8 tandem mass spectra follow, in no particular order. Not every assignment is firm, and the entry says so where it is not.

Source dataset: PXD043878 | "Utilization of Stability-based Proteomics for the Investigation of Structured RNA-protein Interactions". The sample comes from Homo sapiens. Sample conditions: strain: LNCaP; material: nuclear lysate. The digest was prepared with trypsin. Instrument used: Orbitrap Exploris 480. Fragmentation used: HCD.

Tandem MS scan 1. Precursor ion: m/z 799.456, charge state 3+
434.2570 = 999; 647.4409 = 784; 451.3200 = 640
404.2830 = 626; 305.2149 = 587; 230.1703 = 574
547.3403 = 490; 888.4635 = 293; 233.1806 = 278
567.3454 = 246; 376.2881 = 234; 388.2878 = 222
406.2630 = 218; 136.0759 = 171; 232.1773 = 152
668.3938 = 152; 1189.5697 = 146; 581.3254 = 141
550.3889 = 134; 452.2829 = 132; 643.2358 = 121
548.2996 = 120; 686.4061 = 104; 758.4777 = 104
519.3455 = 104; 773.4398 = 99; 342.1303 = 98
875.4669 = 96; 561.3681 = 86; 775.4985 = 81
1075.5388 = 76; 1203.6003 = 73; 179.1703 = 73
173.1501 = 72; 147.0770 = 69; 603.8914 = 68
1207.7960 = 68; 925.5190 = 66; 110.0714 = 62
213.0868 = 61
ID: [TMTpro]-ELPEDWDK[TMTpro]QPVK[TMTpro]
Match confidence: secure, 99%
Modified residues: a TMTpro tag on the N-terminus, a TMTpro tag on K8 and a TMTpro tag on K12; Cleavages seen: 9 of 11; From protein: Protein disulfide-isomerase (P4HB, P07237); Position in protein: 359-370; Organism: Homo sapiens; Observed mass: 2395.346 Da; Peptide ends: one end was not made by the enzyme; Residues the ladder does not order: P3-E4, W6-D7
Marked peaks:
mz,ion
451.3200,y1
550.3889,y2
647.4409,y3
775.4985,y4
1207.7960,y5
925.5190,y10++
434.2570,b1
547.3403,b2
773.4398,b4
888.4635,b5
1189.5697,b7
875.4669,b9++
758.4777,y4-NH3
406.2630,a1
519.3455,a2
342.1303,int(PED)
561.3681,int(K[TMTpro]Q)
643.2358,int(PEDWD)
1075.5388,int(PEDWDK[TMTpro])
305.2149,tag ion

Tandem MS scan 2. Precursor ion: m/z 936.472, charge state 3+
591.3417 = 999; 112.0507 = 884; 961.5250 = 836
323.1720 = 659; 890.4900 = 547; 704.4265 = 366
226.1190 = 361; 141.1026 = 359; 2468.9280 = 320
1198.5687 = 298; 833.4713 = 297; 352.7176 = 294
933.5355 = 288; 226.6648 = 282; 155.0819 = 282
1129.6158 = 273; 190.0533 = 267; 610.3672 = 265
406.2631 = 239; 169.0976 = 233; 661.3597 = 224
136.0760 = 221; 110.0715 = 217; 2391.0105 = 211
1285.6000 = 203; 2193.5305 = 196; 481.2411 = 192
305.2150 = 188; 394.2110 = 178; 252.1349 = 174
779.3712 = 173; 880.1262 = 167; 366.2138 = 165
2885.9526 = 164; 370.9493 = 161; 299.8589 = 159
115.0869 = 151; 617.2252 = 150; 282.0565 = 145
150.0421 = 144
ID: [TMTpro]-TGQLEGAPAPGPAASPQTLDHSGATAT
Match confidence: probable, 90%
Modified residues: a TMTpro tag on the N-terminus; Cleavages seen: 9 of 26; From protein: Hepatocyte nuclear factor 3-alpha (FOXA1, P55317); Position in protein: 317-343; Organism: Homo sapiens; Observed mass: 2806.394 Da; Peptide ends: one end was not made by the enzyme; Residues the ladder does not order: G2-Q3, P8-A9, P10-A14, P16-T27
Marked peaks:
mz,ion
1198.5687,y12
1285.6000,y13
406.2631,b1
591.3417,b3
704.4265,b4
833.4713,b5
890.4900,b6
961.5250,b7
1129.6158,b9
933.5355,a7
226.1190,int(GAP)
252.1349,int(PGP)
323.1720,int(PAPG)
394.2110,int(PGPAA)
481.2411,int(PGPAAS)
110.0715,H immonium
305.2150,tag ion

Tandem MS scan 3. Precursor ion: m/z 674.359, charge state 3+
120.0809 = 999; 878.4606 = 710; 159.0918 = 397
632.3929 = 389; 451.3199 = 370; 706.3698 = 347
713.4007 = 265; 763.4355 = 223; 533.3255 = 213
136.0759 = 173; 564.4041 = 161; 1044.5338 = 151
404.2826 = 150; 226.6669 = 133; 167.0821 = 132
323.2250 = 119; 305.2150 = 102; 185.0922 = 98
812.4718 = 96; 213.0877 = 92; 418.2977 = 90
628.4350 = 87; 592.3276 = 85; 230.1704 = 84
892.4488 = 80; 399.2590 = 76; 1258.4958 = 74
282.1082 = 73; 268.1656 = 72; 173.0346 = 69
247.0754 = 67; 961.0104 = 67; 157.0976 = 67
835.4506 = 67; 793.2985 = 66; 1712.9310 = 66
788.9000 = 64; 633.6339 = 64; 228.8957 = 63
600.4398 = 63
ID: [TMTpro]-VEVMDPSFVC[Methylthio]LK[TMTpro]
Match confidence: secure, 99%
Modified residues: a TMTpro tag on the N-terminus, methylthio (MMTS) blocking on C10 and a TMTpro tag on K12; Cleavages seen: 9 of 11; From protein: Prosaposin (PSAP, P07602); Position in protein: 467-478; Organism: Homo sapiens; Observed mass: 2020.055 Da; Peptide ends: one end was not made by the enzyme; Residues the ladder does not order: P6-F8
Marked peaks:
mz,ion
451.3199,y1
564.4041,y2
713.4007,y3
812.4718,y4
404.2826,b1
533.3255,b2
632.3929,b3
763.4355,b4
878.4606,b5
1044.5338,b7-H2O
157.0976,int(PS-CO)
167.0821,int(PS-H2O)
185.0922,int(PS)
213.0877,int(DP)
247.0754,int(MD)
120.0809,F immonium
305.2150,tag ion

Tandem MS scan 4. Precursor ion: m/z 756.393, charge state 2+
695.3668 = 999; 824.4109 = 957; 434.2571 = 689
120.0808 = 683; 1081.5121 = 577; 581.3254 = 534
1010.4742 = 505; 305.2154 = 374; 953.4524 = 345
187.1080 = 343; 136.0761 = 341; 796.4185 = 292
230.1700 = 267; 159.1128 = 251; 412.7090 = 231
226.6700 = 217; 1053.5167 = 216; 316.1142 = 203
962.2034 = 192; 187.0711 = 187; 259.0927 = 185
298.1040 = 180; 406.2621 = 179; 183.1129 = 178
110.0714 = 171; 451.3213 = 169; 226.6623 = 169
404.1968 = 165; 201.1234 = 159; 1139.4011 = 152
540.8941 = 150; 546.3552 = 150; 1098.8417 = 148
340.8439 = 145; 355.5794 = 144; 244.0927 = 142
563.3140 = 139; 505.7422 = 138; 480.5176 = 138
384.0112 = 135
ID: [TMTpro]-EFNEEGALSVL
Match confidence: secure, 99%
Modified residues: a TMTpro tag on the N-terminus; Cleavages seen: 7 of 10; From protein: Heterogeneous nuclear ribonucleoprotein R (HNRNPR, O43390); Position in protein: 70-80; Organism: Homo sapiens; Observed mass: 1510.771 Da; Peptide ends: one end was not made by the enzyme; Residues the ladder does not order: L8-L11
Marked peaks:
mz,ion
434.2571,b1
581.3254,b2
695.3668,b3
824.4109,b4
953.4524,b5
1010.4742,b6
1081.5121,b7
563.3140,b2-H2O
406.2621,a1
796.4185,a4
1053.5167,a7
159.1128,int(SV-CO)
183.1129,int(LS-H2O)
187.0711,int(EG)
187.1080,int(SV)
201.1234,int(LS)
244.0927,int(NE)
259.0927,int(EE)
298.1040,int(EEG-H2O)
316.1142,int(EEG)
120.0808,F immonium
305.2154,tag ion

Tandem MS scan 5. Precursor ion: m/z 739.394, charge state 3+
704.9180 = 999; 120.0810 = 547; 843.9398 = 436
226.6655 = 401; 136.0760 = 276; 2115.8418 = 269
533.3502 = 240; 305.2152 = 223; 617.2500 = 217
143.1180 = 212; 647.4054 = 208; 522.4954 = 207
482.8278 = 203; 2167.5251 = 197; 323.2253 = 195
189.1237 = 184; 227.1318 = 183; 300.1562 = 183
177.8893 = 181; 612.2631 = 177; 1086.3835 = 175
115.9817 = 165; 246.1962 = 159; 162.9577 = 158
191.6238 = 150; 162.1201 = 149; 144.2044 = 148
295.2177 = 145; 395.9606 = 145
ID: [TMTpro]-K[TMTpro]LGGTIDDC[Methylthio]ELVEGL
Match confidence: probable, 90%
Modified residues: a TMTpro tag on the N-terminus, a TMTpro tag on K1 and methylthio (MMTS) blocking on C9; Cleavages seen: 6 of 14; From protein: T-complex protein 1 subunit delta (CCT4, P50991); Position in protein: 213-227; Organism: Homo sapiens; Observed mass: 2215.160 Da; Peptide ends: one end was not made by the enzyme; Residues the ladder does not order: K1-G4, I6-D7, C9-E10, L11-E13, G14-L15
Marked peaks:
mz,ion
189.1237,y2
482.8278,b4++
533.3502,b5++
647.4054,b7++
704.9180,b8++
843.9398,b10++
300.1562,y3-H2O
305.2152,tag ion

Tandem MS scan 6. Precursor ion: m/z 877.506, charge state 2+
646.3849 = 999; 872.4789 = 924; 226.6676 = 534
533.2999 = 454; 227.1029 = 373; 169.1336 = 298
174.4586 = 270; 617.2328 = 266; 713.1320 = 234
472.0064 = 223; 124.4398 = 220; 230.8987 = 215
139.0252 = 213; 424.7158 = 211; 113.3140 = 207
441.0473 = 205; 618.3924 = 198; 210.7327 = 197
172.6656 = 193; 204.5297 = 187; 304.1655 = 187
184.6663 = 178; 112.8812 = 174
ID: [TMTpro]-NNIPEPVVIGIVW
Match confidence: favoured, 65%
Competing matches: something unlisted - outside chance, 35%
Observed mass: 1752.997 Da
Marked peaks:
mz,ion
304.1655,y2
533.2999,b2
646.3849,b3
872.4789,b5
618.3924,a3

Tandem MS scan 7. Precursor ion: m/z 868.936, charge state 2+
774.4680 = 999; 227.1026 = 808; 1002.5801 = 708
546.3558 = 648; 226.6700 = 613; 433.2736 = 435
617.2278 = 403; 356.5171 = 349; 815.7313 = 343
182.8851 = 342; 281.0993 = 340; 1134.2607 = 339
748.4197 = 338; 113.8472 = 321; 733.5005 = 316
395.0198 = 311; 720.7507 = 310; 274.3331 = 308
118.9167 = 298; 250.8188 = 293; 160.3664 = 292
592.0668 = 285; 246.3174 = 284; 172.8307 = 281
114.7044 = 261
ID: [TMTpro]-QLLDLDPEVEC[Methylthio]L
Match confidence: probable, 85%
Competing matches: something unlisted - outside chance, 15%
Modified residues: a TMTpro tag on the N-terminus and methylthio (MMTS) blocking on C11; Cleavages seen: 5 of 11; From protein: Golgi phosphoprotein 3 (GOLPH3, Q9H4A6); Position in protein: 270-281; Organism: Homo sapiens; Observed mass: 1735.857 Da; Peptide ends: one end was not made by the enzyme; Residues the ladder does not order: L3-D4, L5-D6, P7-E10, C11-L12
Marked peaks:
mz,ion
281.0993,y2
433.2736,b1
546.3558,b2
774.4680,b4
1002.5801,b6

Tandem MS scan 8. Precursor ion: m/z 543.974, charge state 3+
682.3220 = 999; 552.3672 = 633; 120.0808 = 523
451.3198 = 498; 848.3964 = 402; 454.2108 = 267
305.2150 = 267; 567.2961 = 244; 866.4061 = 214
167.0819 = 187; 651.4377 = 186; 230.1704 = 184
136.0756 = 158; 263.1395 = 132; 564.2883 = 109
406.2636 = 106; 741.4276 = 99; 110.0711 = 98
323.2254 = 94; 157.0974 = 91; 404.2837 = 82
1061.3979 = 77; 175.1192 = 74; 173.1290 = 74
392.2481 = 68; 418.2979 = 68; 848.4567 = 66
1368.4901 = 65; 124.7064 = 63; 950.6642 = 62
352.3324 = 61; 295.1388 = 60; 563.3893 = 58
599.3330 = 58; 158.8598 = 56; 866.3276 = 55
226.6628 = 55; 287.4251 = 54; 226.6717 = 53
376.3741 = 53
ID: [TMTpro]-C[Methylthio]LDPSLVTK[TMTpro]
Match confidence: secure, 99%
Modified residues: a TMTpro tag on the N-terminus, methylthio (MMTS) blocking on C1 and a TMTpro tag on K9; Cleavages seen: 7 of 8; From protein: Signal recognition particle subunit SRP68 (SRP68, Q9UHB9); Position in protein: 562-570; Organism: Homo sapiens; Observed mass: 1628.900 Da; Peptide ends: one end was not made by the enzyme; Residues the ladder does not order: P4-S5
Marked peaks:
mz,ion
451.3198,y1
552.3672,y2
651.4377,y3
454.2108,b1
567.2961,b2
682.3220,b3
866.4061,b5
848.3964,b5-H2O
305.2150,tag ion